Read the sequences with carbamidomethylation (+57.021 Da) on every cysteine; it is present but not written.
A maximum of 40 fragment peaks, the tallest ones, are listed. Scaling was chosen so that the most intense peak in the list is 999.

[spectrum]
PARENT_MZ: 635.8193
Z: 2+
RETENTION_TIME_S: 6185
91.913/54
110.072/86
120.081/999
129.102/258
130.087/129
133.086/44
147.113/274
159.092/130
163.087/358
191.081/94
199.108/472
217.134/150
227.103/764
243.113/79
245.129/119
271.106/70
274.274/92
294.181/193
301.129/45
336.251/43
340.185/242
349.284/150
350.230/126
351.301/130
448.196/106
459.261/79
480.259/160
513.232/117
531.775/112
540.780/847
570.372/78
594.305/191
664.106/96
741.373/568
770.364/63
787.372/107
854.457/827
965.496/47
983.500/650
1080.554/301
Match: (carb)-FPELFNWFK (confidence 99%)
Modified residues: carbamylation on the N-terminus; Calculated mass: 1269.6182 Da; Share of listed intensity explained: 82%; Protein match: Paired amphipathic helix protein Sin3a (SIN3A, Q96ST3); Residues: 511-519; Species: Homo sapiens; Residues whose order the peaks leave open: none
Fragment assignments:
- 120.08: imm F
- 129.10: y1-H2O
- 130.09: y1-NH3
- 147.11: y1
- 159.09: imm W
- 163.09: a1
- 191.08: b1
- 199.11: internal PE-CO
- 227.10: internal PE
- 294.18: y2
- 301.13: internal NW
- 340.19: internal PEL
- 448.20: internal FNW
- 480.26: y3
- 531.78: y8-H2O++
- 540.78: y8++
- 594.31: y4
- 741.37: y5
- 854.46: y6
- 965.50: y7-H2O
- 983.50: y7
- 1080.55: y8

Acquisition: organism=Homo sapiens. The sample: strain: U2OS; treatment: untreated; time: 0 h; extract: His10-SUMO-2 conjugate purification (denaturing). Protease: trypsin. Fragmentation | HCD.